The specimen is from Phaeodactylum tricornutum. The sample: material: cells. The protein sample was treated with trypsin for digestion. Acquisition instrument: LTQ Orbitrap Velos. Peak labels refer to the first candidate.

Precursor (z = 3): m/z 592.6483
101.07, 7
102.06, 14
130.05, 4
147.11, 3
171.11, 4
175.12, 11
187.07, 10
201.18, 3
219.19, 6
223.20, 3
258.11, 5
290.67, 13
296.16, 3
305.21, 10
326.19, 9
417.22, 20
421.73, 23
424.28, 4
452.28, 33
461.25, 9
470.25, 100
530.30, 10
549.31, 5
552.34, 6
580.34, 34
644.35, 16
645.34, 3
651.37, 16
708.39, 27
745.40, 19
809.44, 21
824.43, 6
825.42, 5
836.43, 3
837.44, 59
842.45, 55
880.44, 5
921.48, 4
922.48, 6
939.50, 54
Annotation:
ion	m/z
immonium Q	101.07
immonium E	102.06
LG internal	171.11
y1	175.12
GE internal	187.07
AGE internal	258.11
PPT internal	296.16
y4	417.22
y8++	421.73
a1	424.28
b1	452.28
y9-H2O++	461.25
y9++	470.25
y5	530.30
a2	552.34
b2	580.34
y6	644.35
b3	651.37
b4	708.39
y7	745.40
a5	809.44
y8-H2O	824.43
y8-NH3	825.42
b5	837.44
y8	842.45
y9-H2O	921.48
y9-NH3	922.48
y9	939.50
Top hit: (+304.21)-FQAGEPPTNLGANR (high)
Modifications: an iTRAQ 8-plex tag on the N-terminus
Elemental formula: C70[13C]7H122N23[15N]O24
Calculated mass: 1774.9269 Da
Error: -2.2 ppm
Explained intensity: 89%
Bonds covered: 11 of 13
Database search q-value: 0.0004
Organism: Phaeodactylum tricornutum